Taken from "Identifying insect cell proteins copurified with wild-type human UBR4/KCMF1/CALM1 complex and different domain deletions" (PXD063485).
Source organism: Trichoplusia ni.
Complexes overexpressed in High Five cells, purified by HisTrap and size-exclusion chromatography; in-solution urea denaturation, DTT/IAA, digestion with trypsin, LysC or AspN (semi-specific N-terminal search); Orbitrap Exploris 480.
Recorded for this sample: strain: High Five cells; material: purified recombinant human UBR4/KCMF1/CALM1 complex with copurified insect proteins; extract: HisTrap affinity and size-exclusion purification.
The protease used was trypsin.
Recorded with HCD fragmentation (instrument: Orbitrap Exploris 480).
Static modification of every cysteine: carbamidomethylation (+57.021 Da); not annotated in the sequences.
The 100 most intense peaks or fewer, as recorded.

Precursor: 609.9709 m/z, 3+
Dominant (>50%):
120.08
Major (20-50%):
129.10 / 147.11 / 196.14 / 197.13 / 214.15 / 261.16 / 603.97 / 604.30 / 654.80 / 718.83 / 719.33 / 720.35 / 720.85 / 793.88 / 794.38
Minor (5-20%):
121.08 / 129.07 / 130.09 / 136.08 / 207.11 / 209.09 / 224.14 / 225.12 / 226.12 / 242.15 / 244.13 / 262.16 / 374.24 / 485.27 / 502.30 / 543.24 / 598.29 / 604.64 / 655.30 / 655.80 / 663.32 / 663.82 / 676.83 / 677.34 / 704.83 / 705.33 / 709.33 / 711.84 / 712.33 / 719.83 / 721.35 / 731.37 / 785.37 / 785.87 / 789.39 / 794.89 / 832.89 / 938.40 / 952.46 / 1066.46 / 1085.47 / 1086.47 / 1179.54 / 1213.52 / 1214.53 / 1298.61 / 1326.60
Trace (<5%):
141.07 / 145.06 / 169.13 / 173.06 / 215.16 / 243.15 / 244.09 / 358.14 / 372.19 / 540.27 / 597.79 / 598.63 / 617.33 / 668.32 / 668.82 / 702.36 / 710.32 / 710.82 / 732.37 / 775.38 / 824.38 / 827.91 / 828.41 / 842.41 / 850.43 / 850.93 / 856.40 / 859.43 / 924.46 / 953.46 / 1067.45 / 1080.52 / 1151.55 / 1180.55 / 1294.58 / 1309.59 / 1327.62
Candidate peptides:
1) QLFSSRSYQNDQINK | 0.99
Error: -0.1 ppm; Explained intensity: 75%
Explained peaks: immonium F 120.08, immonium F 13C 121.08, y1-18 129.10, y1-17 130.09, immonium Y 136.08, y1 147.11, a2 214.15, a2 13C 215.16, b2-18 224.14, b2-17 225.12, b2 242.15, y2-18 243.15, internal DQ 244.09, y2-17 244.13, y2 261.16, y2 13C 262.16, internal QND 358.14, b3-17 372.19, y3 374.24, y4-17 485.27, y4 502.30, b9-18(2+) 540.27, p-18(3+) 603.97, p-17(3+) 604.30, p-17(3+) 13C 604.64, y5 617.33, b11-18(2+) 654.80, b11-18(2+) 13C 655.30, b11-18(2+) 13C2 655.80, y11-17(2+) 668.32, y11-17(2+) 13C 668.82, y11(2+) 676.83, y11(2+) 13C 677.34, b6-17 702.36, y12-17(2+) 711.84, y12-17(2+) 13C 712.33, b12-18(2+) 718.83, b12-18(2+) 13C 719.33, b12-18(2+) 13C2 719.83, y12(2+) 720.35, y12(2+) 13C 720.85, y12(2+) 13C2 721.35, y6 731.37, y6 13C 732.37, b13-18(2+) 775.38, y13-17(2+) 785.37, y13-17(2+) 13C 785.87, b7-17 789.39, y13(2+) 793.88, y13(2+) 13C 794.38, y13(2+) 13C2 794.89, b14-17(2+) 832.89, y7-17 842.41, y14(2+) 850.43, y14(2+) 13C 850.93, y7 859.43, b8-17 952.46, b8-17 13C 953.46, b9-17 1080.52, a11 1298.61, b11-17 1309.59, b11 1326.60, b11 13C 1327.62